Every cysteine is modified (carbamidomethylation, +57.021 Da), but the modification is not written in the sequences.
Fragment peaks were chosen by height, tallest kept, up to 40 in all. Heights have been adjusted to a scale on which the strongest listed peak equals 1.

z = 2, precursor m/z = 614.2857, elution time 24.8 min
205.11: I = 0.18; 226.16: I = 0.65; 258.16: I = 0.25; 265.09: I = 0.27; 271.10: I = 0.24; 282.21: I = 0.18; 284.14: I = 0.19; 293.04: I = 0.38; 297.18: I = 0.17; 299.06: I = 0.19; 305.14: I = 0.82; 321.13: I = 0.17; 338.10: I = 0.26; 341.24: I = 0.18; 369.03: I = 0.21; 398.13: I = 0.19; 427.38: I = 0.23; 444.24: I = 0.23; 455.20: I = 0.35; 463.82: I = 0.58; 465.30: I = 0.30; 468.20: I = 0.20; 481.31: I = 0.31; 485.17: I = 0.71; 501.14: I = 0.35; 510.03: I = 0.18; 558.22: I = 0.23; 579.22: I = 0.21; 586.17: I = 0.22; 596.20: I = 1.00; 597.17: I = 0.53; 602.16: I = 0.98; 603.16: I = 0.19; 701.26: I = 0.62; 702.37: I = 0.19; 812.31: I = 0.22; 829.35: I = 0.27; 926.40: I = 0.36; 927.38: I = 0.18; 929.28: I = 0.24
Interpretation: EGDPQVTYYR
ID confidence: 99%
Other possibilities: nothing close
Calculated monoisotopic mass: 1226.5568 Da; Bonds covered: 6 of 9; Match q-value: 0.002; Source protein: 2-dehydro-3-deoxygluconokinase (kdgK, P50845); Neutral mass: 1226.557 Da; Order not fixed by the main ion series: E1-D3, Y9-R10
Identified fragments: [(338.10, "y2"), (501.14, "y3"), (602.16, "y4"), (701.26, "y5"), (829.35, "y6"), (926.40, "y7"), (463.82, "y7^2"), (321.13, "y2-NH3"), (812.31, "y6-NH3"), (284.14, "b3-H2O"), (510.03, "b5-NH3"), (603.16, "y4 M+1"), (702.37, "y5 M+1"), (927.38, "y7 M+1")]

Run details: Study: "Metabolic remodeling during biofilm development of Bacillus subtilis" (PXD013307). The sample was prepared from Bacillus subtilis subsp. subtilis NCIB 3610 = ATCC 6051 = DSM 10. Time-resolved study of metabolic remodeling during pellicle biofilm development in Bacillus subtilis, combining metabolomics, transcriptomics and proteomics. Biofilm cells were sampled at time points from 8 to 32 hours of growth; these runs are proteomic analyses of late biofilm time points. Digestion enzyme: trypsin. The spectra were recorded with HCD fragmentation. Expect fragment mass errors of up to 0.5 m/z.